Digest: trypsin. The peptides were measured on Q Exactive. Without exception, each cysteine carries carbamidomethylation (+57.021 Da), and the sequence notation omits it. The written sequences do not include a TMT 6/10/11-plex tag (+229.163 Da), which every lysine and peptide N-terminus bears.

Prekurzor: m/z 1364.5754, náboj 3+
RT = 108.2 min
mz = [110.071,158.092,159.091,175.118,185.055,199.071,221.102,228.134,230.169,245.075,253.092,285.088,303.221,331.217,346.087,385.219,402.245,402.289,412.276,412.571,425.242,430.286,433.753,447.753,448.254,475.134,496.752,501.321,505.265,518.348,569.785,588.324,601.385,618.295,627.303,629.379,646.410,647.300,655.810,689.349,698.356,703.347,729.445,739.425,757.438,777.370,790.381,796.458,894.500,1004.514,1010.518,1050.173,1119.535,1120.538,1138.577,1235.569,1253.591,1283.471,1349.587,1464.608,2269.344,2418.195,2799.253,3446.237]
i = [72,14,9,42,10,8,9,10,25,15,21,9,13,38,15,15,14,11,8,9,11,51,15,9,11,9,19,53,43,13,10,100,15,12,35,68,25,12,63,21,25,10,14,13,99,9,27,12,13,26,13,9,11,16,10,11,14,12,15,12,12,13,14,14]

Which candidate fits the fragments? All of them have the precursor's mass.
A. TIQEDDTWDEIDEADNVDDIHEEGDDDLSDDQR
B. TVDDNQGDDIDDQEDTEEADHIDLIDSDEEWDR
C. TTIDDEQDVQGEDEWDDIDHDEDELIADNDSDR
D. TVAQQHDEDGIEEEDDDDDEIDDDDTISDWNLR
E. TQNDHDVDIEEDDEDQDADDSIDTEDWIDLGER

D, peptide TVAQQHDEDGIEEEDDDDDEIDDDDTISDWNLR. Counting the matched b and y ions gives 2 for A, 4 for B, 2 for C, 21 for D and 2 for E.

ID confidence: confident
Fragment annotation: 175.118: y1; 402.245: y3; 588.324: y4; 703.347: y5; 790.381: y6; 1004.514: y8; 1119.535: y9; 1349.587: y11; 1464.608: y12; 331.217: b1; 430.286: b2; 501.321: b3; 629.379: b4; 757.438: b5; 894.500: b6; 447.753: b6²⁺; 505.265: b7²⁺; 569.785: b8²⁺; 1253.591: b9; 627.303: b9²⁺; 655.810: b10²⁺; 158.092: y1-NH3; 385.219: y3-NH3; 412.276: b2-H2O; 739.425: b5-H2O; 496.752: b7-NH3²⁺; 1235.569: b9-H2O; 618.295: b9-H2O²⁺; 647.300: b10-NH3²⁺; 303.221: a1; 402.289: a2; 601.385: a4; 729.445: a5; 228.134: int NL; 245.075: int DE; 253.092: int HD; 346.087: int DDD; 110.071: H immonium; 159.091: W immonium; 230.169: whole tag